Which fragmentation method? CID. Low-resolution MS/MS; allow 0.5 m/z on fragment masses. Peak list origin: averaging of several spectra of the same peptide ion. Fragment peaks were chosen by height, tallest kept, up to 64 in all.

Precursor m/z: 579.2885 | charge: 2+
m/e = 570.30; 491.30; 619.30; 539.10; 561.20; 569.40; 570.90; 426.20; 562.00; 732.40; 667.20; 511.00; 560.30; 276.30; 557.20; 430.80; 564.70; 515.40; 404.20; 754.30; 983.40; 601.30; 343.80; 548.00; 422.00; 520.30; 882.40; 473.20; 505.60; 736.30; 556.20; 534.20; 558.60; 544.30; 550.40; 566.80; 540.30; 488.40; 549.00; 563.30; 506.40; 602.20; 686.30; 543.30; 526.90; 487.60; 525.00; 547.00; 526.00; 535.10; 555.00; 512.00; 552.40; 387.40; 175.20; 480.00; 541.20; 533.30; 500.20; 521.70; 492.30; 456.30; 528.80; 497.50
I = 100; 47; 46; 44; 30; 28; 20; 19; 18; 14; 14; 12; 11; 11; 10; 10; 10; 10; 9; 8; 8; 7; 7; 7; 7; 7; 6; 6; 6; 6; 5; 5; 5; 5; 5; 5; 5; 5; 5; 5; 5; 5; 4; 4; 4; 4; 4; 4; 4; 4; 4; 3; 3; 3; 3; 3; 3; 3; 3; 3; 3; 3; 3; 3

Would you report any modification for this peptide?
Yes, it carries cyclisation to pyroglutamate on Q1.

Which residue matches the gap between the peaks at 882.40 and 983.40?
The spacing comes out at 101.00. That corresponds to threonine (T), residue mass 101.05.

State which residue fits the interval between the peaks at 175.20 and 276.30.
The gap equals 101.10 and corresponds to threonine (T), which has a residue mass of 101.05.

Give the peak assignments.
y1 +R 175.20 | y2 +T 276.30 | y3 +Q 404.20 | y4 +S 491.30 | y5 +Q 619.30 | y6 +I 732.40 | y7++ +Q 430.80 | b3 +Q[-17.0265]WQ 426.20 | b4 +I 539.10 | b5 +Q 667.20 | b6 +S 754.30 | b7 +Q 882.40 | b8 +T 983.40 | y4-H2O 473.20 | y5-H2O 601.30 | b6-H2O 736.30 | prec-H2O++ 570.30 | y4 iso1 492.30

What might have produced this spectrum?
Q[-17.0265]WQIQSQTR (almost certain)